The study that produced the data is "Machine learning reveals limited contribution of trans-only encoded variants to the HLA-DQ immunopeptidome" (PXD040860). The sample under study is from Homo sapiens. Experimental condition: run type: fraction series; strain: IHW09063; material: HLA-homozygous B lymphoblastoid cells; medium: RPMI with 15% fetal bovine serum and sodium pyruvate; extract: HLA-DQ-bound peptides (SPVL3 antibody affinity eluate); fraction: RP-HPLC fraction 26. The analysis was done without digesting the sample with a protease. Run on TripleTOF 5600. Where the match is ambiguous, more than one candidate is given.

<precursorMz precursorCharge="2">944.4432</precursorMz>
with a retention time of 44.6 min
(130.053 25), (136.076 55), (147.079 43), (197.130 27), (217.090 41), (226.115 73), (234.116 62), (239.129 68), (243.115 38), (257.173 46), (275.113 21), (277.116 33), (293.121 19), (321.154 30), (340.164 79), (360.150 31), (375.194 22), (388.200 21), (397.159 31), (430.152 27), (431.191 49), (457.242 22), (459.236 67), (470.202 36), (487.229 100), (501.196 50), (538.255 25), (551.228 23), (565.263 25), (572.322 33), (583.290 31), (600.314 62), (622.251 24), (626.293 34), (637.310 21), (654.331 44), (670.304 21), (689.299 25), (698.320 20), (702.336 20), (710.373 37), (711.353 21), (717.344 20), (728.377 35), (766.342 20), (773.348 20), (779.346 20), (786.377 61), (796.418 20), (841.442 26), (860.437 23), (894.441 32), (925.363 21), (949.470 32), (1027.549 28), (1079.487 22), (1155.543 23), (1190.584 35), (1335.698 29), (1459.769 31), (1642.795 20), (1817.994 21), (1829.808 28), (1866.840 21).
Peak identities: [(147.079, "y1 +Q"), (551.228, "y5"), (728.377, "b6"), (841.442, "b7 +I"), (1190.584, "b10 +ADY"), (710.373, "b6-18"), (711.353, "b6-17"), (136.076, "immonium Y")]
Candidate: QIPQNFIADYFETSSQ
Confidence: probable, 90%
Modified residues: none | Molecular formula: C85H122N20O29 | Error: +1.7 ppm | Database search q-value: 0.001 | Order not shown by the fragments: Q1-F6, A8-Y10, E12-S15